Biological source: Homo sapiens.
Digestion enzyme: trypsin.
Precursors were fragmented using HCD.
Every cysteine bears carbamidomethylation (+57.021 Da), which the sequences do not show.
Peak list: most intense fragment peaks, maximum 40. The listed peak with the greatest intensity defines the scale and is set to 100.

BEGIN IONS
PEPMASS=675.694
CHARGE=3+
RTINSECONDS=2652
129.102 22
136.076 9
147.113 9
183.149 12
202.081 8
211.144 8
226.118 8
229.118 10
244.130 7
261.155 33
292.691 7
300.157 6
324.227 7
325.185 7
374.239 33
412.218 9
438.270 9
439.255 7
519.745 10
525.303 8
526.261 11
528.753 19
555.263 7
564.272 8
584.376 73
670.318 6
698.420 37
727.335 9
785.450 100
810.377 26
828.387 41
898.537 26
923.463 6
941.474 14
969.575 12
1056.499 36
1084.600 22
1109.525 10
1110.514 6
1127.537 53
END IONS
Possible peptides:
#1 KSFYGSGTIDALSNPILNK: 99%
Modified residues: none
Cleavages seen: 13 of 18
Source protein: Fidgetin-like protein 1 (FIGNL1, Q6PIW4)
Protein positions: 258-276
Species: Homo sapiens
Residues the ladder does not order: K1-Y4, G5-S6, P15-I16
Annotated peaks: {"y7": 785.450, "y5": 584.376, "b11": 1127.537, "b8": 828.387, "y6": 698.420, "b10": 1056.499, "y2": 261.155, "y3": 374.239, "y8": 898.537, "b8-18": 810.377, "y1-18": 129.102, "y10": 1084.600, "b10^2": 528.753, "b9": 941.474, "y9": 969.575, "int(PI-28)": 183.149, "b4": 526.261, "b11-18": 1109.525, "int(ID)": 229.118, "b10-18^2": 519.745, "imm. Y": 136.076, "y1": 147.113, "int(NPIL)": 438.270, "int(LSNP)": 412.218, "b7": 727.335, "int(SN)": 202.081, "int(PI)": 211.144, "b11^2": 564.272, "y5^2": 292.691, "y2-17": 244.130, "int(NPI)": 325.185, "int(PIL)": 324.227, "b11-18^2": 555.263, "b11-17": 1110.514, "b9-18": 923.463, "b6": 670.318, "int(IDA)": 300.157}